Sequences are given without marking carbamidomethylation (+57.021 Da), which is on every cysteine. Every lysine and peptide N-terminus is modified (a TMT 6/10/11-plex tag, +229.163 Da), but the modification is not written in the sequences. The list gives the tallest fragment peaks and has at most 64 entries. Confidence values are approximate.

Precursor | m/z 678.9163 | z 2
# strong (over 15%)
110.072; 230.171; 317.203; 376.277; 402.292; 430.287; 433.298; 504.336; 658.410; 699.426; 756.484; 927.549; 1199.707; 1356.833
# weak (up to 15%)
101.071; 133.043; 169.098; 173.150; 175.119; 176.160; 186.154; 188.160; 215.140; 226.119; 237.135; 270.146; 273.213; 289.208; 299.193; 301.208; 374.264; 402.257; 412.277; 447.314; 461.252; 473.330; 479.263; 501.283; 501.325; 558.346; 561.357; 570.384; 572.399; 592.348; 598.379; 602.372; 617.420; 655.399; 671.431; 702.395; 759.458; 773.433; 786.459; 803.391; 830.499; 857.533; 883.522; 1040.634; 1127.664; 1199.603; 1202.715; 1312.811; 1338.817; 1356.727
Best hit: SLPATPQGK 99%
Matched intensity: 68%
Bond coverage: 8 of 8
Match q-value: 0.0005
Source protein: Chromatin assembly factor 1 subunit A (CHAF1A, Q13111)
Position in protein: 255-263
Observed mass: 1355.818 Da
Stretches of unproven order: none
Peaks accounted for: {"101.071": "immonium Q", "169.098": "int. PA", "226.119": "int. PQ", "230.171": "intact tag", "270.146": "int. PAT", "289.208": "a1", "317.203": "b1", "376.277": "y1", "402.292": "a2", "412.277": "b2-H2O", "430.287": "b2", "433.298": "y2", "561.357": "y3", "570.384": "a4", "598.379": "b4", "658.410": "y4", "671.431": "a5", "699.426": "b5", "759.458": "y5", "830.499": "y6", "927.549": "y7", "1040.634": "y8", "1356.833": "precursor"}

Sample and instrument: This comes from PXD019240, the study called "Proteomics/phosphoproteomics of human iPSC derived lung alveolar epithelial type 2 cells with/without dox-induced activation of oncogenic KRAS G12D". Material from Homo sapiens was analysed. Protease for the digest: trypsin. Spectrometer: Q Exactive HF-X. Charge deconvolution was applied to those fragments whose charge was readable.